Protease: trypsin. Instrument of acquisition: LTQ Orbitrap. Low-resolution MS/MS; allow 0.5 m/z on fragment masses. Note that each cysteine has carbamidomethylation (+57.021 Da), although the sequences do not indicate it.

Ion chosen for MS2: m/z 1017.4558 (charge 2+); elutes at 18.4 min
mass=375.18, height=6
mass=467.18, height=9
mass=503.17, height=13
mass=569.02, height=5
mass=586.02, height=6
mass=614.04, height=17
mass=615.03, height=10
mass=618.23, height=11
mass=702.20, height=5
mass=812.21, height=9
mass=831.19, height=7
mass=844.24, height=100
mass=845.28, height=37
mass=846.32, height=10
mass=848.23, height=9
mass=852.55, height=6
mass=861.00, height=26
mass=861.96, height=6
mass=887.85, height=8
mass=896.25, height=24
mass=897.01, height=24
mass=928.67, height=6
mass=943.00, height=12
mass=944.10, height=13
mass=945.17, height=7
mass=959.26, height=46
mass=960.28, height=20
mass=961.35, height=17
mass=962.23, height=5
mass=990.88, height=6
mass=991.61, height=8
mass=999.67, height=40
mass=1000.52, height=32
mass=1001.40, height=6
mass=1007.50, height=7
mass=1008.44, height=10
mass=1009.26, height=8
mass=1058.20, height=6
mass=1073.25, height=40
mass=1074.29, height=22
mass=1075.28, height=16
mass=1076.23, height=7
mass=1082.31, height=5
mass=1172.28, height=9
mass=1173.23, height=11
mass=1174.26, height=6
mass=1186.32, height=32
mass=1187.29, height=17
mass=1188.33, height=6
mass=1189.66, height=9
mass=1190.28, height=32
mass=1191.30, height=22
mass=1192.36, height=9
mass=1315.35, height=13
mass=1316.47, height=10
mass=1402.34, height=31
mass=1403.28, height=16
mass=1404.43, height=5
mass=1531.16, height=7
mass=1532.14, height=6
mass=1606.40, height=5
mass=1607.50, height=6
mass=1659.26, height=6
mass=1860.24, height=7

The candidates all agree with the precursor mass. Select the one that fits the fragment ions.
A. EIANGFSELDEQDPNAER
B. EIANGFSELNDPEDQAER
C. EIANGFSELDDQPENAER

Pick B, EIANGFSELNDPEDQAER.

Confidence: confident, 99%
Annotated peaks: 844.24 = y7, 959.26 = y8, 1073.25 = y9, 845.28 = y7 iso1, 1186.32 = y10, 1190.28 = b11, 1402.34 = y12, 861.00 = y15++, 896.25 = y16++, 1191.30 = b11 iso1, 1074.29 = y9 iso1, 960.28 = y8 iso1, 614.04 = b6-H2O, 1187.29 = y10 iso1, 1403.28 = y12 iso1, 1315.35 = y11, 503.17 = y4, 618.23 = y5, 1173.23 = b11-NH3, 1316.47 = y11 iso1, 1008.44 = precursor-H2O++, 1172.28 = b11-H2O, 467.18 = b5-H2O, 848.23 = b8, 831.19 = b8-NH3, 1174.26 = b11-NH3 iso1, 1058.20 = b10-NH3, 1607.50 = y14 iso1, 375.18 = y3, 1606.40 = y14, 702.20 = b7-NH3